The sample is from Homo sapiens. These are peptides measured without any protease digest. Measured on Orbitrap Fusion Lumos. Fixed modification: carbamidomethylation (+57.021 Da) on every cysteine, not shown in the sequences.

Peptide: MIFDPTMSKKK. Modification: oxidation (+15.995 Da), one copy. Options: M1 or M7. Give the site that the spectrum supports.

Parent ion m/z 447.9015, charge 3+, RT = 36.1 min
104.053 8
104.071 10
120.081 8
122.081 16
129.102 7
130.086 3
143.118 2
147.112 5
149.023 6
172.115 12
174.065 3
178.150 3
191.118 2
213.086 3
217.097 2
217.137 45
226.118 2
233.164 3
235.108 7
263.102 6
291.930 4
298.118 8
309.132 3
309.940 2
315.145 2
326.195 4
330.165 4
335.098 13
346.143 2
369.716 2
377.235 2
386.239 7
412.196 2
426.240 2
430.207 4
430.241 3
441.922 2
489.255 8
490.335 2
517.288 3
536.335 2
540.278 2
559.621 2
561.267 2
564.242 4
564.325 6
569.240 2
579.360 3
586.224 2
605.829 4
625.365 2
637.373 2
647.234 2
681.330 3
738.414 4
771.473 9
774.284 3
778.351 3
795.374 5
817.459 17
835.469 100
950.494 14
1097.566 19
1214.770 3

Ion(s) y7 at 835.469, y8 at 950.494 and y9 at 1097.566: match for M7, no match for M1. M7 is the modified position, so the peptide reads MIFDPTM[Oxidation]SKKK.

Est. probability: 0.99
Explained peaks: Imm-M 104.053, Imm-F 120.081, y1-H2O 129.102, y1-NH3 130.086, y1 147.112, internal DP 213.086, a2 217.137, internal FD-CO 235.108, internal FD 263.102, internal PTM[Oxidation] 346.143, y6^2 369.716, y4 490.335, y9-H2O^2 540.278, internal PTM[Oxidation]SK 561.267, y10^2 605.829, y5 637.373, y6 738.414, y7-CH4SO 771.473, y7-H2O 817.459, y7 835.469, y8 950.494, y9 1097.566